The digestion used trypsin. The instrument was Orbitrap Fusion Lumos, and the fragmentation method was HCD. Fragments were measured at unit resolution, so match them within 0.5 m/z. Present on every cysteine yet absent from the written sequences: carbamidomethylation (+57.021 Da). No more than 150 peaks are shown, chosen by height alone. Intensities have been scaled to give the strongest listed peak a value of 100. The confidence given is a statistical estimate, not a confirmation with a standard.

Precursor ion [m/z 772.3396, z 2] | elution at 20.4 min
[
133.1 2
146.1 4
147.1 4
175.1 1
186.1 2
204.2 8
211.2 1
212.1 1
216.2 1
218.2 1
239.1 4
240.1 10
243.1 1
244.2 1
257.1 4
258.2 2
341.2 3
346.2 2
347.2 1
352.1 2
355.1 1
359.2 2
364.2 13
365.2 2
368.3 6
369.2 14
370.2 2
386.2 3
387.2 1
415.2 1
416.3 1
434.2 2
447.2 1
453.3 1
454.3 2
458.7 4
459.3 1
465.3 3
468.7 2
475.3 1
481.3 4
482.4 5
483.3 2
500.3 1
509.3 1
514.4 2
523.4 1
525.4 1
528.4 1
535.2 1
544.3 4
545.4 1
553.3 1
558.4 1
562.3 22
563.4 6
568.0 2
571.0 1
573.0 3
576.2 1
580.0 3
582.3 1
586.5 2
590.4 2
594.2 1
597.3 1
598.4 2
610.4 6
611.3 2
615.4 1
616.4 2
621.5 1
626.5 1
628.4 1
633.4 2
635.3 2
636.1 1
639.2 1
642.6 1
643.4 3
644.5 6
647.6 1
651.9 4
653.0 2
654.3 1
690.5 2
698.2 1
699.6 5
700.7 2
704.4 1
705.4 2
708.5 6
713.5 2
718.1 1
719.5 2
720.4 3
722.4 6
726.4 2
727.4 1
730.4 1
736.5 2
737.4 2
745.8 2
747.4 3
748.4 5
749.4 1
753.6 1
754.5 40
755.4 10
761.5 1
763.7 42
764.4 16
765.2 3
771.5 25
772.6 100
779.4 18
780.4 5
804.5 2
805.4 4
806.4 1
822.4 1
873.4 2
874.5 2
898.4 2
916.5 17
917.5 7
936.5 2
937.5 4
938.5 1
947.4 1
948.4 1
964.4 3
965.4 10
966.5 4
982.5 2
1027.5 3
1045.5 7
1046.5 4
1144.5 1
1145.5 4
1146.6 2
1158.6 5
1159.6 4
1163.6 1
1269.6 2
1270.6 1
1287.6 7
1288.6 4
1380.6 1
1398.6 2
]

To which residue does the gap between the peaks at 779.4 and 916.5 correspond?
It works out to 137.1, which fits histidine (H) (residue mass 137.1).

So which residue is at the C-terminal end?
Lysine (K).

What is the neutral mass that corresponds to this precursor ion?
The m/z less the proton mass (1.00728), all multiplied by 2, is 1542.665 Da.

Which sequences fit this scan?
QQELEHGCPTCGK (confident)

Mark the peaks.
- 763.7: prec-H2O++
- 562.3: y5
- 779.4: y7
- 916.5: y8
- 369.2: b3-NH3
- 364.2: y3
- 965.4: b8-NH3
- 240.1: b2-NH3
- 204.2: y2
- 1287.6: y11
- 1045.5: y9
- 917.5: y8 13C
- 644.5: y11++
- 610.4: b5-H2O
- 722.4: y6
- 708.5: y12++
- 368.3: b3-H2O
- 563.4: y5 13C
- 482.4: b4-NH3
- 1158.6: y10
- 780.4: y7 13C
- 748.4: b6-NH3
- 966.5: b8-NH3 13C
- 544.3: y5-H2O
- 239.1: b2-H2O
- 805.4: b7-NH3
- 1288.6: y11 13C
- 257.1: b2
- 1159.6: y10 13C
- 481.3: b4-H2O
- 1046.5: y9 13C
- 386.2: b3
- 465.3: y4
- 964.4: b8-H2O
- 1027.5: y9-H2O
- 747.4: b6-H2O
- 982.5: b8
- 483.3: b4-NH3 13C
- 1398.6: y12-NH3
- 370.2: b3-NH3 13C
- 1269.6: y11-H2O
- 365.2: y3 13C
- 804.5: b7-H2O
- 705.4: y6-NH3
- 1163.6: b10-NH3
- 822.4: b7
- 628.4: b5
- 545.4: y5-H2O 13C
- 1380.6: b12-NH3
- 704.4: y6-H2O
- 749.4: b6-NH3 13C
- 761.5: y7-H2O
- 806.4: b7-NH3 13C
- 447.2: y4-H2O

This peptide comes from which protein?
RNA editing complex protein MP63 (Tb10.6k15.2310, Q38AE3), residues 403 to 415.

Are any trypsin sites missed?
Missed cleavages: none.

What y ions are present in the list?
y2, y3, y4, y5, y6, y7, y8, y9, y10, y11 and y12.

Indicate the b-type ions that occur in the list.
b2, b3, b5, b7 and b8.